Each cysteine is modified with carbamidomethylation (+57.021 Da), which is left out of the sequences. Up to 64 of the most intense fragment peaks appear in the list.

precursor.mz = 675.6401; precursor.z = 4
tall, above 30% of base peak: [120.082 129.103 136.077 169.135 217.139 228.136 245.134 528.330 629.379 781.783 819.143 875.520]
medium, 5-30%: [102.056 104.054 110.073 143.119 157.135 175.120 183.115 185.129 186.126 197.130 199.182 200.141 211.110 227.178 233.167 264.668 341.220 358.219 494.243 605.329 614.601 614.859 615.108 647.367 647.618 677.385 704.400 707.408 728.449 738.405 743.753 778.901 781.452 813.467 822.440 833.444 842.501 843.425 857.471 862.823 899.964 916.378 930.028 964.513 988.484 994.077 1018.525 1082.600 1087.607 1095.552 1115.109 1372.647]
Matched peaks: 175.120 is y1, 528.330 is y4, 264.668 is y4²⁺, 629.379 is y5, 728.449 is y6, 875.520 is y7, 743.753 is y18³⁺, 781.452 is y19³⁺, 819.143 is y20³⁺, 862.823 is y21³⁺, 647.367 is y21⁴⁺, 245.134 is b2, 358.219 is b3, 217.139 is a2, 199.182 is internal-LI-CO, 200.141 is internal-IN-CO, 227.178 is internal-LI, 228.136 is internal-IN, 341.220 is internal-LIN, 102.056 is immonium E, 104.054 is immonium M, 120.082 is immonium F, 647.618 is y21⁴⁺ iso1, 781.783 is y19³⁺ iso1
Leading candidate: LMLINEKEELLKELQFVTPQKR (90%)
Modifications: none | Monoisotopic mass: 2698.5092 Da | Precursor error: +8.2 ppm | Share of listed intensity explained: 57% | Bond coverage: 9 of 21 | Protein match: Protein WWC2 (WWC2, Q6AWC2) | Residues: 345-366 | Residues the ladder does not order: N5-Q15, P19-K21

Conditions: Taxonomy: Homo sapiens. Experimental condition: extract: whole proteome; method: triplex SILAC (light/medium/heavy), basic reversed-phase fractionation, Q Exactive; silac mix: light lenalidomide 1 uM, medium lenalidomide 10 uM, heavy DMSO; fraction: 02. The proteins had been digested by trypsin. Fragmentation = HCD.